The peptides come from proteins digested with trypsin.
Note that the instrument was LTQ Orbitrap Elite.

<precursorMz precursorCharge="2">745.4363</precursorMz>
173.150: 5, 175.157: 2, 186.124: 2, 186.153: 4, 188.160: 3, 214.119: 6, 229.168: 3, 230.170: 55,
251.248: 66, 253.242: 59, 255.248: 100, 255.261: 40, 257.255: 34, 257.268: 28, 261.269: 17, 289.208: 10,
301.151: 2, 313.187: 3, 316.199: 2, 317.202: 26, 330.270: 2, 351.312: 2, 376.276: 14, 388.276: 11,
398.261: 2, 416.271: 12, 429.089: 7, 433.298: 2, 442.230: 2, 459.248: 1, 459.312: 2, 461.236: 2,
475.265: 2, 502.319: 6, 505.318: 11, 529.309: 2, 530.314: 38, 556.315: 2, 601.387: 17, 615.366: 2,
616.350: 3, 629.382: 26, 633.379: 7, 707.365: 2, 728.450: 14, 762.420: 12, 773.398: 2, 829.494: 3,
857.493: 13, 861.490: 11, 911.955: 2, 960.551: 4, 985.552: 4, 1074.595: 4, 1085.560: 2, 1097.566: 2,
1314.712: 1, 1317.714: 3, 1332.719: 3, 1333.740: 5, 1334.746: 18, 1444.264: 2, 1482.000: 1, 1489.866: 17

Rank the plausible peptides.
(+229.16)-SVNVVEQEK(+229.16)
Posterior probability: 99%
Also possible: none close

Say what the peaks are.
ion	m/z
cleaved tag	230.170
a1	289.208
int VNV	313.187
b1	317.202
y1	376.276
a2	388.276
b2-H2O	398.261
b2	416.271
int NVVE	442.230
a3	502.319
y2	505.318
b3	530.314
a4	601.387
y3-H2O	615.366
y3-NH3	616.350
b4	629.382
y3	633.379
b5	728.450
y4	762.420
a6	829.494
b6	857.493
y5	861.490
y6	960.551
b7	985.552
y7	1074.595
b8-NH3	1097.566
p	1489.866

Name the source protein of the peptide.
phosphopyruvate hydratase (A0A3Q2CIT6), residues 81 to 89; it is shared, with other genes numbering 2.